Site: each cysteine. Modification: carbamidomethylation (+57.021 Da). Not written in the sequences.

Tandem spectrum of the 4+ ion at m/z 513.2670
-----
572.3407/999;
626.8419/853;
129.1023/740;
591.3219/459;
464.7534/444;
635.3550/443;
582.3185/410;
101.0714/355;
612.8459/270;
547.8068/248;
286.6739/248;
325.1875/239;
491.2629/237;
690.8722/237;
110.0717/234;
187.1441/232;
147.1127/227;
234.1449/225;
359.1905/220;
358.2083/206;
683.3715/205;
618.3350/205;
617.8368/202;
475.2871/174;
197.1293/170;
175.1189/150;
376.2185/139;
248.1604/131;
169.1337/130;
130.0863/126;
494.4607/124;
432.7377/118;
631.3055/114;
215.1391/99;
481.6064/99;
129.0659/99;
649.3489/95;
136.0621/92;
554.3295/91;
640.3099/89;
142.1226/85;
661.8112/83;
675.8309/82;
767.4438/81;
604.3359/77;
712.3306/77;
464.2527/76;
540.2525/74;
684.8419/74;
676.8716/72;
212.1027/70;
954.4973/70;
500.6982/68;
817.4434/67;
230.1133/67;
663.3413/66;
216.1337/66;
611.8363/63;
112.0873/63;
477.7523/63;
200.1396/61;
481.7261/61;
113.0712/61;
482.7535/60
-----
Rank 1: NLRKS[+79.9663]REDLSAQPVQTK (0.99)
Modifications: phosphorylation on S5
Elemental formula: C82H145N28O31P
Precursor error: +1.0 ppm
Explained intensity: 59%
Bond coverage: 8 of 16
Order not fixed by the main ion series: N1-D8, L9-S10
Ion assignments:
101.0714  imm(Q)
112.0873  imm(R-NH3)
129.1023  y1-H2O
130.0863  y1-NH3
147.1127  y1
169.1337  internal PV-CO
197.1293  internal PV
200.1396  a2
212.1027  internal QT-H2O
230.1133  internal QT
248.1604  y2
286.6739  y5²⁺
325.1875  internal QPV
358.2083  y3-H2O
359.1905  y3-NH3
376.2185  y3
475.2871  y4
491.2629  b8-H3PO4²⁺
540.2525  b8²⁺
547.8068  b9-H3PO4²⁺
554.3295  y5-H2O
572.3407  y5
591.3219  b10-H3PO4²⁺
626.8419  b11-H3PO4²⁺
631.3055  b10-H2O²⁺
640.3099  b10²⁺
675.8309  b11²⁺
683.3715  y6-NH3
690.8722  b12-H3PO4²⁺

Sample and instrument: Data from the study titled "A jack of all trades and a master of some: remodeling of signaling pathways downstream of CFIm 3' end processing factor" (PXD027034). The sample was sourced from Homo sapiens. The sample: material: cultured cells (cell line). Measured on Q Exactive HF.